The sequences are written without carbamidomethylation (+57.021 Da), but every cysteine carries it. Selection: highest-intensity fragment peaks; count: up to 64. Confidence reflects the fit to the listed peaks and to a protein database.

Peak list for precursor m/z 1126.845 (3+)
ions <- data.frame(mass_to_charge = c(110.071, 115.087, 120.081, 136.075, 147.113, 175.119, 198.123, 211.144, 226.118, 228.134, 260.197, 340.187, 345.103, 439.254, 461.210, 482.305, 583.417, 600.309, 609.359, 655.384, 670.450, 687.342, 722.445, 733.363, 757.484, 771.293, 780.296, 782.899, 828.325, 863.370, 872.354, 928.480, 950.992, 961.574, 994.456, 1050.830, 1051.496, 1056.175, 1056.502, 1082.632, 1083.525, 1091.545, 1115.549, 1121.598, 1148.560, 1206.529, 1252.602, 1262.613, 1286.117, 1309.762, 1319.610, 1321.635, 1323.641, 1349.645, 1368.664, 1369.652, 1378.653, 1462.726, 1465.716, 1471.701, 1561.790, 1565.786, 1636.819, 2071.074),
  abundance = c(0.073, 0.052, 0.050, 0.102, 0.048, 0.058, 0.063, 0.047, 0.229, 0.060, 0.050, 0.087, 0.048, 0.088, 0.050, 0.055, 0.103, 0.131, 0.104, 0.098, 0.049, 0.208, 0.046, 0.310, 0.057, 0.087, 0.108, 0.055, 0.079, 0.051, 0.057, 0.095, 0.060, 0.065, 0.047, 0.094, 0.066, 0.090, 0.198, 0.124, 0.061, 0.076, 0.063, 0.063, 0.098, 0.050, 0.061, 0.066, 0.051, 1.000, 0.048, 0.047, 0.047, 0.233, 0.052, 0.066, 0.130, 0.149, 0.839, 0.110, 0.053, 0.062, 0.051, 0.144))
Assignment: YDK(+162.05)SDESVENDDLAAVPSCCGFSSPLLIK - 35%
Precursor neutral mass: 3377.513 Da
Ion assignments:
1465.716: y13
733.363: y13(2+)
780.296: b12(2+)
583.417: y5
136.075: immonium Y
828.325: b13-17(2+)
961.574: y9
1121.598: y10
872.354: b14(2+)
757.484: y7
782.899: y14(2+)
1368.664: y12
120.081: immonium F
260.197: y2
670.450: y6
147.113: y1
345.103: internal NDD

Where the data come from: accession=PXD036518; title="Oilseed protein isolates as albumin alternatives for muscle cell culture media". Recorded for this sample: organism: Brassica napus; material: rapeseed protein isolate; extract: alkaline extraction, acid precipitation, soluble at pH 7.2, ultrafiltration 3 kDa. Digestion of the proteins employed trypsin. Precursors were fragmented using HCD; instrument: Orbitrap Exploris 480.